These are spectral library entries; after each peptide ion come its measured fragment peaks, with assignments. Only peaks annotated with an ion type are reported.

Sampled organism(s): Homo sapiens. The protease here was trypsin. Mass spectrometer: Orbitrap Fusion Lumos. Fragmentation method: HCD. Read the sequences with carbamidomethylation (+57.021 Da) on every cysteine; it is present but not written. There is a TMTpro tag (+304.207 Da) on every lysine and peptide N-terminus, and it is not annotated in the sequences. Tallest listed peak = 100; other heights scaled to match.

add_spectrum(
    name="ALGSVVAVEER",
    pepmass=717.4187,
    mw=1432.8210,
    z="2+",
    mz=[175.119,304.161,305.214,376.252,489.337,546.358,633.390,708.412,732.458,801.448,831.527,888.477,902.564,945.501,1001.633,1058.584,1130.678,1259.715],
    i=[75,100,22,39,22,22,28,18,49,15,36,16,52,41,23,53,24,15],
    ion=["y1","y2","intact tag","b1","b2","b3","b4","precursor-H2O^2","b5","y7","b6","y8","b7","y9","b8","y10","b9","b10"]
)
Probability: 0.99

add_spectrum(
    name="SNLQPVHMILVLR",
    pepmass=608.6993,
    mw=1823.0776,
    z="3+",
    mz=[110.072,175.119,269.107,271.177,334.188,387.272,392.247,441.273,465.228,500.356,506.290,539.334,539.835,540.810,578.312,591.379,606.331,613.440,619.374,662.873,691.396,719.437,744.480,747.432,881.539,915.558,943.553,980.607,1077.659,1205.717,1206.720],
    i=[35,19,10,5,6,6,10,28,4,15,100,6,6,10,5,17,5,33,56,4,6,8,54,74,62,4,16,14,78,6,6],
    ion=["imm(H)","y1","internal HM","y2-NH3","internal PVH","y3","b1","y7^2","internal PVHM","y4","b2","y9^2","y9^2 M+1","b7^2","internal PVHMI","a3","b8^2","y5","b3","b9^2","internal PVHMIL","a4","y6","b4","y7","a6","b6","y8","y9","y10","y10 M+1"]
)
Probability: 0.99